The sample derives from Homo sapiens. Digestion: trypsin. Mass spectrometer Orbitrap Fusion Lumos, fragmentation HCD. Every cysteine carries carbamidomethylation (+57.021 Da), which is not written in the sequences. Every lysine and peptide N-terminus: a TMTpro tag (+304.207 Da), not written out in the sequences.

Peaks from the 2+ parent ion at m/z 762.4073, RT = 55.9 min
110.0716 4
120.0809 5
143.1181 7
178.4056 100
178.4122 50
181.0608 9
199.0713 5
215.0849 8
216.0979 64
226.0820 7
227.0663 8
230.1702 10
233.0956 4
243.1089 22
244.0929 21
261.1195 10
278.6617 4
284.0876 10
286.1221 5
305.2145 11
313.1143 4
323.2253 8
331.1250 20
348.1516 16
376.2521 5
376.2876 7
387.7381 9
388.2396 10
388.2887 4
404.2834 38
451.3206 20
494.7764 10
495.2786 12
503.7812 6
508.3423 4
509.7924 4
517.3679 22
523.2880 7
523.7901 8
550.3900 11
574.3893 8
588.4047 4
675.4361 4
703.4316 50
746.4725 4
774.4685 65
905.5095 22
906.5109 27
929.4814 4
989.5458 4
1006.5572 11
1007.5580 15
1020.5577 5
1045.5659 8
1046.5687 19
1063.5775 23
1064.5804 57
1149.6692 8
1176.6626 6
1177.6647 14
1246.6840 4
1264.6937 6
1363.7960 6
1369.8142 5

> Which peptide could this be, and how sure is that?
VLGEAMTGISQN [99%]

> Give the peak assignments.
| m/z | ion |
|---|---|
| 243.1089 | y2-H2O |
| 244.0929 | y2-NH3 |
| 261.1195 | y2 |
| 305.2145 | whole tag |
| 331.1250 | y3-NH3 |
| 348.1516 | y3 |
| 376.2876 | a1 |
| 404.2834 | b1 |
| 517.3679 | b2 |
| 574.3893 | b3 |
| 675.4361 | a4 |
| 703.4316 | b4 |
| 746.4725 | a5 |
| 774.4685 | b5 |
| 905.5095 | b6 |
| 1006.5572 | b7 |
| 1045.5659 | b8-H2O |
| 1063.5775 | b8 |
| 1176.6626 | b9 |